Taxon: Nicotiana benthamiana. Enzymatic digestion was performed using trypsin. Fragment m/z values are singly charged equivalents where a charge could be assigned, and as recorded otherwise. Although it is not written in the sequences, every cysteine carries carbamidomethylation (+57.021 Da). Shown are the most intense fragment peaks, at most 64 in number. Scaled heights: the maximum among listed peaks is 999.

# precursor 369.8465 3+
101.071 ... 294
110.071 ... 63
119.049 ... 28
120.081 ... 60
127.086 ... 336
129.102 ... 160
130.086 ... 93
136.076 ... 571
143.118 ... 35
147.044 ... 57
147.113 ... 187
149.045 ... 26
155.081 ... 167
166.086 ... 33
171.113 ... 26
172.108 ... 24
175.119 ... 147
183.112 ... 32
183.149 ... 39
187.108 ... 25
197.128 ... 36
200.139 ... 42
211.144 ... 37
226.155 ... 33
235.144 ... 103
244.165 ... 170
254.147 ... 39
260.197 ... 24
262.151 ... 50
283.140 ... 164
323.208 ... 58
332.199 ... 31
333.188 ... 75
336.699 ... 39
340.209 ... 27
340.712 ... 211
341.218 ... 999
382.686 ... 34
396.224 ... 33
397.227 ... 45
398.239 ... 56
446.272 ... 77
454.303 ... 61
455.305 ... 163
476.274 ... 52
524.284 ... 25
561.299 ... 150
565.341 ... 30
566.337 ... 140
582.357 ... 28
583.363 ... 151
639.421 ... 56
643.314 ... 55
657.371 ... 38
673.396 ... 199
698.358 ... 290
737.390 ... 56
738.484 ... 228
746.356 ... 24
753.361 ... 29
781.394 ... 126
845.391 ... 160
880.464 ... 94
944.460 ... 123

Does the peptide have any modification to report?
Yes - oxidation on M3.

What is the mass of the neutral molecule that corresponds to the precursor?
(m/z − 1.00728) × 3 = 1106.518 Da.

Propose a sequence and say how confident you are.
1. YVM(+15.99)HDLSAR | 99%

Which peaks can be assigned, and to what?
110.071: imm H | 136.076: imm Y | 175.119: y1 | 235.144: a2 | 333.188: y3 | 446.272: y4 | 561.299: y5 | 698.358: y6 | 781.394: y7-CH4SO | 845.391: y7 | 880.464: y8-CH4SO | 944.460: y8

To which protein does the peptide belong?
CWF19-like protein 2 (LOC107770651, A0A1S3XZU7, Nicotiana tabacum), residues 487 to 495.

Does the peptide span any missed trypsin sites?
It has none.

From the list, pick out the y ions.
y1, y3, y4, y5, y6, y7 and y8.